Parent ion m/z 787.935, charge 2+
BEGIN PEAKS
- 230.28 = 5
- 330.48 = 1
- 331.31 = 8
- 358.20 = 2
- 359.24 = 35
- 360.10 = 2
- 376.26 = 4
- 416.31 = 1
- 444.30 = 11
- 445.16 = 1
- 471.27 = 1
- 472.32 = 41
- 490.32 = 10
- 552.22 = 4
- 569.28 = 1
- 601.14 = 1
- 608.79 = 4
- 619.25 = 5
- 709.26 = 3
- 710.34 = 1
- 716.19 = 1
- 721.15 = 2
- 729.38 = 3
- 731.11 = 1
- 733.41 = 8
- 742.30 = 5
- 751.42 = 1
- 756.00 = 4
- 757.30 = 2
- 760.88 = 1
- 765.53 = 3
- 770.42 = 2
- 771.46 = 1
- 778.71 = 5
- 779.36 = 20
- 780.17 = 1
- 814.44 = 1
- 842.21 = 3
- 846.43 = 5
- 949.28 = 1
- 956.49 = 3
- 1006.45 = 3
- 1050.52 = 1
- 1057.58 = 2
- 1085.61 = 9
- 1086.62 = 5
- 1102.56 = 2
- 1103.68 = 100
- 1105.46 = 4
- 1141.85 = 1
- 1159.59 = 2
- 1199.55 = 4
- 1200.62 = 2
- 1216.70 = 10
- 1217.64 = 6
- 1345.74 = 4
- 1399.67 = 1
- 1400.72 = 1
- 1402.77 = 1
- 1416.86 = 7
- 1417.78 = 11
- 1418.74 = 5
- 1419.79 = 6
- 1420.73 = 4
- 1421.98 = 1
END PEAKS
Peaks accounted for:
  376.26 y1
  490.32 y2
  619.25 y3
  733.41 y4
  846.43 y5
  1006.45 y6
  1103.68 y7
  1216.70 y8
  608.79 y8^2
  359.24 b1
  472.32 b2
  729.38 b4
  956.49 b6
  1199.55 b8
  331.31 a1
  444.30 a2
  1085.61 b7 or y7-H2O
  360.10 b1 M+1
  1200.62 b8 M+1
  1217.64 y8 M+1
Candidate sequences:
1) [+229.1629]-EIPC[+57.0215]LNENK[+229.1629] 0.99
Elemental formula: C62[13C]8H117N15[15N]2O21S
Protein's organism: Paratrimastix pyriformis
Neutral mass: 1573.855 Da
Order not fixed by the main ion series: none

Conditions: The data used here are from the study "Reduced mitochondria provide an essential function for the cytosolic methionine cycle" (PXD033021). Species of origin: Paratrimastix pyriformis. Recorded for this sample: material: cells; tmt channels: differential centrifugation subcellular fractions (LOPIT). Proteins were cut into peptides with trypsin. The measurements used Orbitrap Fusion as the mass spectrometer and CID for fragmentation. Fragments were measured at unit resolution, so match them within 0.5 m/z.